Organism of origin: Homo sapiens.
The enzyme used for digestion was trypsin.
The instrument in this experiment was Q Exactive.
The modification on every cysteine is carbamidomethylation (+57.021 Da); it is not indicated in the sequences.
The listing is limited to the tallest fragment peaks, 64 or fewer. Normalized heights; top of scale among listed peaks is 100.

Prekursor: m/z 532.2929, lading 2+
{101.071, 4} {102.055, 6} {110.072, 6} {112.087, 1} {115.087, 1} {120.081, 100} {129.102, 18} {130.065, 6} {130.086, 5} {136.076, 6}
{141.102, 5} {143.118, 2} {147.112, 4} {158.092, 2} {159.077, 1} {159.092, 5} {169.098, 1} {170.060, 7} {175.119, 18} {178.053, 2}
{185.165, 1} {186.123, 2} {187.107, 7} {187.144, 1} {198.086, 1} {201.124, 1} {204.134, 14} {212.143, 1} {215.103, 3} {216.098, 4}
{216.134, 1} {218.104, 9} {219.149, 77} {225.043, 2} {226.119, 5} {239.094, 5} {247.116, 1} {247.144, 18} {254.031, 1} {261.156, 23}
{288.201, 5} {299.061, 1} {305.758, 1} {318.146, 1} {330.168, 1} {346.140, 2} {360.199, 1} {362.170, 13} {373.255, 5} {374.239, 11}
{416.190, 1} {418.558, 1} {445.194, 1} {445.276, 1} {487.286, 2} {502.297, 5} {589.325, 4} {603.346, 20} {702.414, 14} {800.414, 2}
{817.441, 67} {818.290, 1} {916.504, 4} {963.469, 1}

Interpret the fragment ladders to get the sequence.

Precursor (2+) at m/z 532.2929: neutral mass 1062.571 Da.

Beginning at water plus a proton (19.018), read the y ions from the C-terminus:
y1 175.119: +156.101 = R
y3 373.255: +198.136 = perhaps V + V
y4 502.297: +129.042 = E
y5 603.346: +101.049 = T
y6 702.414: +99.068 = V
y7 817.441: +115.027 = D
y8 916.504: +99.063 = V
The whole peptide (MH+) lies 147.07 above the last y ion, matching F

b ions in order from the N-terminus, measured from a proton (1.007):
b2 247.144: +246.137 = a gap that fits F + V (order open)
b3 362.170: +115.026 = D

Partial sequence: FVDVTE<gap 198.136>R.

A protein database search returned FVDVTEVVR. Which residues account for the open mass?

198.136 Da is VV, whose residues add up to 198.137.
Total: 1062.571 Da calculated, 1062.571 Da from the precursor.

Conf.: 0.99
Matched peaks:
  120.081 imm. F
  219.149 a2+
  817.441 y7+
  603.346 y5+
  247.144 b2+
  175.119 y1+
  702.414 y6+
  362.170 b3+
  187.107 internal VD-CO
  102.055 imm. E
  502.297 y4+
  373.255 y3+
  916.504 y8+
  215.103 internal VD
  800.414 y7-NH3+
  158.092 y1-NH3+
  112.087 imm. R-NH3
  445.194 internal DVTE
  330.168 internal VTE
  201.124 internal VT